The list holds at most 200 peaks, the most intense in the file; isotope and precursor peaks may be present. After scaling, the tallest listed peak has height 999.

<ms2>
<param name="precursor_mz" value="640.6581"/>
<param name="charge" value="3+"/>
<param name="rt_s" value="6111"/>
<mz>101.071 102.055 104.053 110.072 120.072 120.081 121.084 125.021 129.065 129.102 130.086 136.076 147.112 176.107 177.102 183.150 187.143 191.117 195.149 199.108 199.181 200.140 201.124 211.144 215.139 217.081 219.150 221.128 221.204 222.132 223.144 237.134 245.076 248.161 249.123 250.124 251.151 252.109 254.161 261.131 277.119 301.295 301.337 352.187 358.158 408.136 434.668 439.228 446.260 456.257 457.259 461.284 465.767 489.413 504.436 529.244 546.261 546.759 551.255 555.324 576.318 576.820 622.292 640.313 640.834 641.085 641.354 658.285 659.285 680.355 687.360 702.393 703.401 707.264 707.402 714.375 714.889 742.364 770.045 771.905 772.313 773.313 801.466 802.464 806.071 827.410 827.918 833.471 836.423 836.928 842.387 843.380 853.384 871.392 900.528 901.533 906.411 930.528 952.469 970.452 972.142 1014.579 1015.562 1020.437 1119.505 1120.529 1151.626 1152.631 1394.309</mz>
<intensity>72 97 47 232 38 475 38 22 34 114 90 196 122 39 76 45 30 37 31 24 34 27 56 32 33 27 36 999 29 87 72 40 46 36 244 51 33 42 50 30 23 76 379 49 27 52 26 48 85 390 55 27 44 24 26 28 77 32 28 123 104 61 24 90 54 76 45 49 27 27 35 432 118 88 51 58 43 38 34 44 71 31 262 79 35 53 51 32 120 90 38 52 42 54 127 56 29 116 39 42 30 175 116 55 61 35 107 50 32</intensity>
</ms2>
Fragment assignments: 456.257 (y4), 555.324 (y5 +V), 702.393 (y6 +F), 801.466 (y7 +V), 900.528 (y8 +V), 1014.579 (y9 +N), 1151.626 (y10 +H), 576.318 (y10²⁺), 771.905 (y13²⁺ +DYL), 836.423 (y14²⁺ +E), 249.123 (b2 +TF), 906.411 (b7), 1020.437 (b8 +N), 1119.505 (b9 +V), 439.228 (y4-NH3), 827.410 (y14-H2O²⁺), 551.255 (b9-H2O²⁺), 221.128 (a2), 217.081 (ED-CO internal), 245.076 (ED internal), 251.151 (LH internal), 252.109 (HN internal), 254.161 (PR internal), 277.119 (FE internal), 408.136 (EDY internal), 102.055 (imm. E), 110.072 (imm. H), 120.081 (imm. F), 136.076 (imm. Y), 121.084 (imm. F M+1), 222.132 (a2 M+1), 250.124 (b2 M+1), 457.259 (y4 M+1), 576.820 (y10²⁺ M+1), 703.401 (y6 M+1), 802.464 (y7 M+1), 827.918 (y14-H2O²⁺ M+1), 836.928 (y14²⁺ M+1), 901.533 (y8 M+1), 1152.631 (y10 M+1)
Putative peptide: TFEDYLHNVVFVPRPS
Assignment confidence: very high
Elemental formula: C90H130N22O25; Theoretical neutral mass: 1918.9577 Da; Cleavages seen: 9 of 15; Residues the ladder does not order: T1-F2, D4-L6, P13-S16

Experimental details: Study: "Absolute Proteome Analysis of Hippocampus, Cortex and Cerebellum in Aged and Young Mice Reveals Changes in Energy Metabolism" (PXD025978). Sample origin: Mus musculus. Recorded for this sample: strain: C57BL/10J; extract: SDS lysate, MED FASP LysC and trypsin digest. The peptides result from digestion with trypsin. Acquisition details: instrument Q Exactive HF, fragmentation HCD.